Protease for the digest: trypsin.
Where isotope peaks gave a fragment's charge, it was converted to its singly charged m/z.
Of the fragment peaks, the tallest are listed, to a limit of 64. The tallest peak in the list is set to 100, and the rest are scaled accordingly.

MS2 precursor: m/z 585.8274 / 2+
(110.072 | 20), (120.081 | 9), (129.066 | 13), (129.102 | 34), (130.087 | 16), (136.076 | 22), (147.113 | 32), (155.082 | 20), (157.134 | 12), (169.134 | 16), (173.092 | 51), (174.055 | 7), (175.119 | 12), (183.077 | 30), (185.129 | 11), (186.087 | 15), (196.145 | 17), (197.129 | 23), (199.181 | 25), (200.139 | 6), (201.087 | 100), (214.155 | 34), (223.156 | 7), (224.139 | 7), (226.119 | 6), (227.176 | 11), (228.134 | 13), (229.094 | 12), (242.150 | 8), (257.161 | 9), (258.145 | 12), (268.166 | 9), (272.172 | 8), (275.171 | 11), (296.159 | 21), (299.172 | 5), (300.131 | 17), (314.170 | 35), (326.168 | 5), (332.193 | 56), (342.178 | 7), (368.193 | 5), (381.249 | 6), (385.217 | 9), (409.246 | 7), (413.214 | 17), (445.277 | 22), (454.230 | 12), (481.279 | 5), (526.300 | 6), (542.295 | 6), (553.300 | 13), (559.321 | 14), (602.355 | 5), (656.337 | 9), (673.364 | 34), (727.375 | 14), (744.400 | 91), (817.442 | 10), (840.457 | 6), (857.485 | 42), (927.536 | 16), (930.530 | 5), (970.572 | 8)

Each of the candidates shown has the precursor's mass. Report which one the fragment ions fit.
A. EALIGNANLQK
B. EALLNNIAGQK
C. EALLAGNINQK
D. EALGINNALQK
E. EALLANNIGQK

Selected: E, EALLANNIGQK. Looking at matched b and y ions, we get 7 for A, 8 for B, 8 for C, 6 for D and 11 for E.

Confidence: high, 99%
Explained peaks: y1-H2O = 129.102, y1-NH3 = 130.087, y1 = 147.113, internal AL-CO = 157.134, a2 = 173.092, b2-H2O = 183.077, internal AL = 185.129, internal AN = 186.087, internal LL-CO = 199.181, internal NI-CO = 200.139, b2 = 201.087, internal LL = 227.176, internal NI = 228.134, internal NN = 229.094, y2-H2O = 257.161, y2-NH3 = 258.145, y2 = 275.171, b3-H2O = 296.159, internal LAN = 299.172, internal ANN = 300.131, b3 = 314.170, y3 = 332.193, internal NNI = 342.178, b4-H2O = 409.246, internal LANN = 413.214, y4 = 445.277, y5-NH3 = 542.295, y5 = 559.321, y6-NH3 = 656.337, y6 = 673.364, y7-NH3 = 727.375, y7 = 744.400, y8-NH3 = 840.457, y8 = 857.485, y9 = 970.572